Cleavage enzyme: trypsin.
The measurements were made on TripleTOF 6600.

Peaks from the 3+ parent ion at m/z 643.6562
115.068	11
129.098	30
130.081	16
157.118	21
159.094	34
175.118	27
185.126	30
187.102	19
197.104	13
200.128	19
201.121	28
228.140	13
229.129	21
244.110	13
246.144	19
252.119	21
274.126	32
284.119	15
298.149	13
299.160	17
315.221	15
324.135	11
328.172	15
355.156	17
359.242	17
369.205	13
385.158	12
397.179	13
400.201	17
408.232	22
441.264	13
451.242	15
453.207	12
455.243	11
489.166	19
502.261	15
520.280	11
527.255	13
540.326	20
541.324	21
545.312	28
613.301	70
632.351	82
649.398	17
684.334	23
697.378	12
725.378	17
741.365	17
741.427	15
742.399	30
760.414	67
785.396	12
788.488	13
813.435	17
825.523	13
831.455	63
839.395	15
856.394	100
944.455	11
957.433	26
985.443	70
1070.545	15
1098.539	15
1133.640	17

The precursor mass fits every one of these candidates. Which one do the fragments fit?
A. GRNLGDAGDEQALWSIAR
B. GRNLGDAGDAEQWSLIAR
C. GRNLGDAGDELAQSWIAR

The answer is C.

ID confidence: 99%
Fragment ions: 175.118 is y1 | 359.242 is y3 | 545.312 is y4 | 632.351 is y5 | 760.414 is y6 | 831.455 is y7 | 328.172 is b3 | 441.264 is b4 | 613.301 is b6 | 684.334 is b7 | 741.365 is b8 | 856.394 is b9 | 985.443 is b10 | 1098.539 is b11 | 229.129 is y2-NH3 | 115.068 is y2-NH3++ | 742.399 is y6-H2O | 813.435 is y7-H2O | 197.104 is b2-NH3 | 298.149 is b6-H2O++ | 159.094 is immonium W